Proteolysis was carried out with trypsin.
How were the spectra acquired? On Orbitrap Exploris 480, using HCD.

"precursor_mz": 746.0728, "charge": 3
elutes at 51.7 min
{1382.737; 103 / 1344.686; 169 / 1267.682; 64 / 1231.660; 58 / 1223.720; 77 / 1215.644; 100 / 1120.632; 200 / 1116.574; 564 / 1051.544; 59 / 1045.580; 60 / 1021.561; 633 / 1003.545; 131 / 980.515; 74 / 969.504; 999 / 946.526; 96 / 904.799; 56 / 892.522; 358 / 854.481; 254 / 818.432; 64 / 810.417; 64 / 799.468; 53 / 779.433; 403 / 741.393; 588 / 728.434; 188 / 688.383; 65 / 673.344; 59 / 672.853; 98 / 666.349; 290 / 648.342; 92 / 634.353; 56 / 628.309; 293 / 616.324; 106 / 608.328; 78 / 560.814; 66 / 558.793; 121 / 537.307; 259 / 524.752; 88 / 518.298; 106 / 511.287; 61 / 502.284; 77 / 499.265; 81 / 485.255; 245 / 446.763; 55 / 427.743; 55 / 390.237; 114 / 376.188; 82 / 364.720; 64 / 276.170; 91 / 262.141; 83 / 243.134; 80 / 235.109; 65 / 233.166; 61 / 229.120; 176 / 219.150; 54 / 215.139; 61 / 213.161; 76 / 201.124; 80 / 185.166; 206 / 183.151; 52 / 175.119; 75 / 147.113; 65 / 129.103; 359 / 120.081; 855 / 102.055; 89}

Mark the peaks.
- y1, 147.113
- y2, 262.141
- y3, 390.237
- y4, 537.307
- y5, 666.349
- y6, 779.433
- y7, 892.522
- y7++, 446.763
- y8, 1021.561
- y8++, 511.287
- y9, 1120.632
- y9++, 560.814
- y10++, 634.353
- y11, 1382.737
- b4, 499.265
- b5, 628.309
- b6, 741.393
- b7, 854.481
- b7++, 427.743
- b8, 969.504
- b8++, 485.255
- b9, 1116.574
- b9++, 558.793
- b10, 1215.644
- b10++, 608.328
- b11, 1344.686
- b11++, 672.853
- y1-H2O, 129.103
- y5-H2O, 648.342
- y8-H2O, 1003.545
- y8-H2O++, 502.284
- int(ID-CO), 201.124
- int(EL-CO), 215.139
- int(ID), 229.120
- int(EL), 243.134
- int(FK), 276.170
- int(LDF), 376.188
- int(LEFK), 518.298
- imm. E, 102.055
- imm. F, 120.081

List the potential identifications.
NRIDELLDFVELLEFKDK - 0.99